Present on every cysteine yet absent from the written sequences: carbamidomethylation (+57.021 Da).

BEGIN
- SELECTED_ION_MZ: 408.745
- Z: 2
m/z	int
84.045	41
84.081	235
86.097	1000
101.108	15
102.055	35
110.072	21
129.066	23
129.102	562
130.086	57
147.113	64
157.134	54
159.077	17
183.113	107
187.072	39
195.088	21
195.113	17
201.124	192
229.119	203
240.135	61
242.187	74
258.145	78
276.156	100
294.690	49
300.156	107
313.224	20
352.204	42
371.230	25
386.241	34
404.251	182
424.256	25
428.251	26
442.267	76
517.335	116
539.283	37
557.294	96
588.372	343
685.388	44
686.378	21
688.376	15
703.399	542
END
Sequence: IN[Deamidated]AIEKK
Confidence: 90%
Not ruled out: IN[Deamidated]AIKEK, probability 5%
These differ by one swap of neighbours.
Molecular formula: C36H65N9O12
Bonds covered: 5 of 6
Stretches of unproven order: E5-K6
What each peak is for the leading candidate: {"y1": 147.113, "y3": 404.251, "y4": 517.335, "y5": 588.372, "y5++": 294.690, "y6": 703.399, "y6++": 352.204, "b2": 229.119, "b3": 300.156, "y1-H2O": 129.102, "y1-NH3": 130.086, "y3-H2O": 386.241, "y6-H2O": 685.388, "y6-NH3": 686.378, "a2": 201.124, "internal-N[Deamidated]A-CO": 159.077, "internal-N[Deamidated]A": 187.072, "internal-EK-H2O": 240.135, "internal-EK": 258.145, "internal-IEK": 371.230, "internal-AIEK": 442.267, "immonium E-H2O": 84.045, "immonium K-NH3": 84.081, "immonium L/I": 86.097, "immonium K": 101.108, "immonium E": 102.055}

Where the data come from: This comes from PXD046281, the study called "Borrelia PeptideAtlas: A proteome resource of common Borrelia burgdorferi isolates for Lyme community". The specimen is from Borreliella burgdorferi. Recorded for this sample: run type: fraction series; strain: B31-5A4; extract: total proteome, high pH reversed-phase fractionation; fraction: fraction 6.